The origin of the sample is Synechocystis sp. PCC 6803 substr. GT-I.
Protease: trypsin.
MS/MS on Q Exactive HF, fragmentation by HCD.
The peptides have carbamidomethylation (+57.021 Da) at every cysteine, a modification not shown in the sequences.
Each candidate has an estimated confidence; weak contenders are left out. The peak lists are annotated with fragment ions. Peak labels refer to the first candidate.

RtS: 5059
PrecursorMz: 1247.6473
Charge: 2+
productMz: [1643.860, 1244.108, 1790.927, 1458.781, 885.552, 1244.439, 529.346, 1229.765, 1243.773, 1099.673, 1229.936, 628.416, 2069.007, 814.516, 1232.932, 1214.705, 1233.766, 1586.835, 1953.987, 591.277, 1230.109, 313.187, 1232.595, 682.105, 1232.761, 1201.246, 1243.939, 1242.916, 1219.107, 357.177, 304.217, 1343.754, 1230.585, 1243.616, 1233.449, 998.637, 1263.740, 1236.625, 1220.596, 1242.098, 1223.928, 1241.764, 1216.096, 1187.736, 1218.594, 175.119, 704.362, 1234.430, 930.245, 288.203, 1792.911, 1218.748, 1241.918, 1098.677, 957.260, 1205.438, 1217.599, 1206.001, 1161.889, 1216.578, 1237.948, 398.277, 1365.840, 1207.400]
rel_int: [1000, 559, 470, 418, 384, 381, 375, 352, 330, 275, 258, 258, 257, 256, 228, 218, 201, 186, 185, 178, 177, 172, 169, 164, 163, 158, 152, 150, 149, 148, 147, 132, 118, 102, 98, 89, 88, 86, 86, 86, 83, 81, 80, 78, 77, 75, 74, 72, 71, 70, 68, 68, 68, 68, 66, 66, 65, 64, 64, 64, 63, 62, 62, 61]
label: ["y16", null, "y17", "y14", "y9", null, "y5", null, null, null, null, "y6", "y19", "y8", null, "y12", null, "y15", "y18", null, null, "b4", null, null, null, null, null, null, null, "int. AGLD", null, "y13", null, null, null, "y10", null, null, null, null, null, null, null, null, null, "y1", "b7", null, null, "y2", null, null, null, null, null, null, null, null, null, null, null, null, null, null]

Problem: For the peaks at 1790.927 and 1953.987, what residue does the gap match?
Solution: A residue mass of 163.063, that of tyrosine (Y), matches the observed gap of 163.060.

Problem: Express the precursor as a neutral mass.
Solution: 2493.280 Da [(m/z − 1.00728) × 2].

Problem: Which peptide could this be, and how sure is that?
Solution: AIAGLDYFGQDEDTIASVVGALLR
Certainty: near certain

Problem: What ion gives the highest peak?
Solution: The ion at m/z 1643.860 is y16, corresponding to the last 16 residues (GQDEDTIASVVGALLR), charge 1+.